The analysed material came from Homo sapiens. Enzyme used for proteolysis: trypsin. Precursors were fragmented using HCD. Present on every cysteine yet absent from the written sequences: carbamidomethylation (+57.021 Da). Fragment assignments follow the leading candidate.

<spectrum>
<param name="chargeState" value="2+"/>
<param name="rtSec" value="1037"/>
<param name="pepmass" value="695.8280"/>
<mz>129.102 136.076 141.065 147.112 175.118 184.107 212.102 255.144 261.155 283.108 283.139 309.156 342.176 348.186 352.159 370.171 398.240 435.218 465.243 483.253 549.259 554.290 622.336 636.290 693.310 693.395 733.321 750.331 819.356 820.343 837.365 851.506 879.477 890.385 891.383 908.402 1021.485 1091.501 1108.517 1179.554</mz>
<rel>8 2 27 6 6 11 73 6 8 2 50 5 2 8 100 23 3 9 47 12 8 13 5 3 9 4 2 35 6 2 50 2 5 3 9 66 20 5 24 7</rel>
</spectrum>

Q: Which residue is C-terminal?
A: Lysine, symbol K.

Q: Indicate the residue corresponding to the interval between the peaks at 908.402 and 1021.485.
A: Difference 113.083, in line with leucine or isoleucine (L/I) (residue mass 113.084).

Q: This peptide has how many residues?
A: 15 residues.

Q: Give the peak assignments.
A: 147.112 [y1 +K], 261.155 [y2 +N], 348.186 [y3 +S], 435.218 [y4 +S], 549.259 [y5 +N], 636.290 [y6 +S], 693.310 [y7 +G], 750.331 [y8 +G], 837.365 [y9 +S], 908.402 [y10 +A], 1021.485 [y11 +I], 1108.517 [y12 +S], 1179.554 [y13 +A], 141.065 [b1 +(+43.01)-P], 212.102 [b2 +A], 283.139 [b3 +A], 370.171 [b4 +S], 483.253 [b5 +I], 554.290 [b6 +A], 129.102 [y1-H2O], 819.356 [y9-H2O], 820.343 [y9-NH3], 890.385 [y10-H2O], 891.383 [y10-NH3], 352.159 [b4-H2O], 465.243 [b5-H2O], 184.107 [a2], 255.144 [a3], 342.176 [a4]

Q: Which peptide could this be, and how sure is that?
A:
#1 (+43.01)-PAASIASGGSNSSNK (prob. 0.99)

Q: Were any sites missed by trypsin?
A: No missed cleavages.